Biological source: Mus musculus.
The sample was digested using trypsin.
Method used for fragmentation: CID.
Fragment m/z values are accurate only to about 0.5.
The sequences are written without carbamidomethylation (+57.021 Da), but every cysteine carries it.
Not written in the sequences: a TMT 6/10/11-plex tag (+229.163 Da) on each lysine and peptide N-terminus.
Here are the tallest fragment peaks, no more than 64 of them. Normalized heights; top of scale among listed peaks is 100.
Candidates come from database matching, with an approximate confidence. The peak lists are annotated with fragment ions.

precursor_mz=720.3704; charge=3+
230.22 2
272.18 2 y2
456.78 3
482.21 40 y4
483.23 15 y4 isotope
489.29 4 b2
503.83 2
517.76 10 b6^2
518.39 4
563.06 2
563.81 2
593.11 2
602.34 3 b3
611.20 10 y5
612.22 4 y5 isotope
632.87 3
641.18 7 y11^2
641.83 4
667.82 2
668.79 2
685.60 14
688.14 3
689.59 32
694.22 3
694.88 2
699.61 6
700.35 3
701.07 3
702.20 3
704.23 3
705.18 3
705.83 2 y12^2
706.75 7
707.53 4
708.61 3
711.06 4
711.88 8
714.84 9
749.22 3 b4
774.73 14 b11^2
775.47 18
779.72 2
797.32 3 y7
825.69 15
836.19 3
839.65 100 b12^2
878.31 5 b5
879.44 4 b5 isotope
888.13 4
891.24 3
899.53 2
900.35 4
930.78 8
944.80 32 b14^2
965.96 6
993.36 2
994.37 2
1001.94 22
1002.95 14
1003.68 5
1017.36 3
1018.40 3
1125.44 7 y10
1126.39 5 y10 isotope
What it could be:
1. MQLFERPCAGEEPLPR (prob. 0.99)
Mods: only the fixed ones
Monoisotopic mass: 2158.0866 Da
Error: +1.3 ppm
Bonds covered: 9 of 15
From protein: Fanconi anemia core complex-associated protein 100 (Faap100, A2ACJ2)
Organism: Mus musculus
Residues whose order the peaks leave open: M1-Q2, P7-A9, G10-E11, P13-L14, P15-R16